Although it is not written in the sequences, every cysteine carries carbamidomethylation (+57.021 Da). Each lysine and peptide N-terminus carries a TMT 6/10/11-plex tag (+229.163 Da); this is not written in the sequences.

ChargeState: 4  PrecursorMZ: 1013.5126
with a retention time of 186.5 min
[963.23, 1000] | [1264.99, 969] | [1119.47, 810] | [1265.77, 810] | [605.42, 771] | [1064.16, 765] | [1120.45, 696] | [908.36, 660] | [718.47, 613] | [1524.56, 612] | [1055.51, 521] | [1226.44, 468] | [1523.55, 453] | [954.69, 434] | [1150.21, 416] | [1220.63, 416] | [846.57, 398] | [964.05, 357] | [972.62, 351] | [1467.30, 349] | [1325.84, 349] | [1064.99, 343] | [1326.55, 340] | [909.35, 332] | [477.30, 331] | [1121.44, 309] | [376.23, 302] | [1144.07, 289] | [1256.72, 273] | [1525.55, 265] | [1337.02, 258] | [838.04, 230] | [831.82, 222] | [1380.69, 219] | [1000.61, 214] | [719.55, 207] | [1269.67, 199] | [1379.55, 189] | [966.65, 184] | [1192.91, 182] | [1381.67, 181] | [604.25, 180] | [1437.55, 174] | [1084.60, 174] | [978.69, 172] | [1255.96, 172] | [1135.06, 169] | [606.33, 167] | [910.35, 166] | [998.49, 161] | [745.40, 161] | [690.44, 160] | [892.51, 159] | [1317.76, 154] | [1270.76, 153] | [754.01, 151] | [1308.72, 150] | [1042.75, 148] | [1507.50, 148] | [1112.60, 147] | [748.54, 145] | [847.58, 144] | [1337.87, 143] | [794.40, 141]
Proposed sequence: MGMMNNPNPYGSPYTQNPGQQIGASGLGLQIQTK
Estimated confidence: 90%
PTMs: only the fixed ones
Molecular formula: C169[13C]8H282N46[15N]2O54S3
Theoretical neutral mass: 4050.0167 Da
Error: +1.1 ppm
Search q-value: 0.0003
Source protein: Histone acetyltransferase p300 (EP300, Q09472)
Species: Homo sapiens
Precursor neutral mass: 4050.021 Da
Residues the ladder does not order: M1-N5, P7-N8, P9-Y10, G11-S12, P13-Y14, Q16-N17, G19-I22, G23-L29
Fragment assignments:
[963.23, 1000] [y(17)++] | [1264.99, 969] [y(22)++] | [1119.47, 810] [b(8)+] | [1265.77, 810] [unknown] | [605.42, 771] [y(3)+] | [1064.16, 765] [b(17)++] | [1120.45, 696] [b(8)+ isotope] | [908.36, 660] [b(6)+] | [718.47, 613] [y(4)+] | [1524.56, 612] [unknown] | [1055.51, 521] [unknown] | [1226.44, 468] [unknown] | [1523.55, 453] [b(12)+] | [954.69, 434] [unknown] | [1150.21, 416] [unknown] | [1220.63, 416] [unknown] | [846.57, 398] [y(5)+] | [964.05, 357] [unknown] | [972.62, 351] [unknown] | [1467.30, 349] [unknown] | [1325.84, 349] [b(22)++] | [1064.99, 343] [unknown] | [1326.55, 340] [unknown] | [909.35, 332] [b(6)+ isotope] | [477.30, 331] [y(2)+] | [1121.44, 309] [unknown] | [376.23, 302] [y(1)+] | [1144.07, 289] [unknown] | [1256.72, 273] [y(10)-NH3+] | [1525.55, 265] [unknown] | [1337.02, 258] [y(24)++] | [838.04, 230] [unknown] | [831.82, 222] [unknown] | [1380.69, 219] [b(24)-H2O++] | [1000.61, 214] [unknown] | [719.55, 207] [y(4)+ isotope] | [1269.67, 199] [unknown] | [1379.55, 189] [b(10)+] | [966.65, 184] [unknown] | [1192.91, 182] [unknown] | [1381.67, 181] [unknown] | [604.25, 180] [unknown] | [1437.55, 174] [unknown] | [1084.60, 174] [y(19)++] | [978.69, 172] [unknown] | [1255.96, 172] [unknown] | [1135.06, 169] [y(20)++] | [606.33, 167] [y(3)+ isotope] | [910.35, 166] [unknown] | [998.49, 161] [unknown] | [745.40, 161] [unknown] | [690.44, 160] [b(10)++] | [892.51, 159] [b(14)++] | [1317.76, 154] [unknown] | [1270.76, 153] [unknown] | [754.01, 151] [unknown] | [1308.72, 150] [unknown] | [1042.75, 148] [unknown] | [1507.50, 148] [unknown] | [1112.60, 147] [b(18)++] | [748.54, 145] [unknown] | [847.58, 144] [y(5)+ isotope] | [1337.87, 143] [unknown] | [794.40, 141] [b(5)+]

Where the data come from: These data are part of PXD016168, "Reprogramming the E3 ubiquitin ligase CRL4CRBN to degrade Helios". The sample was obtained from Homo sapiens. The sample: run type: fraction series; strain: Jurkat; material: cells; health: T-cell acute lymphoblastic leukemia cell line; time: 4 hours; tmt channels: vehicle (DMSO) x3, ALV1 1 µM, ALV2 1 µM; fraction: 5. Proteins were cut into peptides with trypsin. Recorded with CID fragmentation (instrument: Orbitrap Fusion Lumos). The fragment scans are low resolution (about ±0.5 m/z).